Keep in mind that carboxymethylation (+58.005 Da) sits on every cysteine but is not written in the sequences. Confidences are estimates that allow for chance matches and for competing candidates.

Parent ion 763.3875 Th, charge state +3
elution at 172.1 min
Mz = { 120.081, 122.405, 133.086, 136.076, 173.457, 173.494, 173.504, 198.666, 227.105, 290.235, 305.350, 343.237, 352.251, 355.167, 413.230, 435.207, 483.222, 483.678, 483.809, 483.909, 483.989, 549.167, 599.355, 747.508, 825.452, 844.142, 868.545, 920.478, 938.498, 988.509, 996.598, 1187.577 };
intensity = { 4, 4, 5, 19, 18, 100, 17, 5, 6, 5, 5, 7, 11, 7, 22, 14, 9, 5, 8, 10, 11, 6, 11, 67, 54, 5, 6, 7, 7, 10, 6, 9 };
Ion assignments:
- Imm-Y, 136.076
- y3, 343.237
- b4-H2O, 355.167
- y8++, 413.230
- int(PEGQA), 483.222
- y6, 599.355
- y8, 825.452
- y9, 988.509
- b11, 1187.577
Shortlist:
#1 DGTVLCELINALYPEGQAPVK (confidence 90%)
Chemical formula: C101H162N24O34S | Monoisotopic mass: 2287.1406 Da | Matched intensity: 31% | Cleavages seen: 5 of 20

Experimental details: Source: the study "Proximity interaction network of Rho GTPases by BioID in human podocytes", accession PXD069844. This sample is of Homo sapiens origin. Sample details: material: immortalized podocytes, streptavidin pulldown; treatment: BioID bait Rac1; genotype: nucleotide-free mutant. Protease: trypsin. Measurements were performed with Orbitrap Fusion as the instrument.